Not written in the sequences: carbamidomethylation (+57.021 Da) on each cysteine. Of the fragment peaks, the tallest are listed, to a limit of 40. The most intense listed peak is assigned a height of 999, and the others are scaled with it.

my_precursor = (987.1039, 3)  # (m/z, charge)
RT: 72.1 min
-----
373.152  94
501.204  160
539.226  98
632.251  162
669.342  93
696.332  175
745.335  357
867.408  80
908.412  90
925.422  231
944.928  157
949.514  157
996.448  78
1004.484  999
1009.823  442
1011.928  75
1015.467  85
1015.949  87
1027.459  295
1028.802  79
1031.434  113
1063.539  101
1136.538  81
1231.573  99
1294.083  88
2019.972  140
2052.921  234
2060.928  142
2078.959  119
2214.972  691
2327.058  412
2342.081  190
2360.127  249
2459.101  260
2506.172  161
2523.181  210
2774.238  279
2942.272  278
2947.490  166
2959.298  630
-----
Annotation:
944.928 → y18²⁺
2214.972 → y20
2459.101 → y22
1294.083 → y23²⁺
373.152 → b3
632.251 → b5
745.335 → b6
2959.298 → p
Sequences that fit:
1. ADWQMIYYANSVHSFTNPEAGNDNSK, 0.60
Neutral mass: 2958.290 Da

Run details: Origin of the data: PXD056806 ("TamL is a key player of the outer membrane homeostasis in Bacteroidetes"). Sample species: Flavobacterium johnsoniae. Digestion protease: trypsin. Spectra from timsTOF Pro.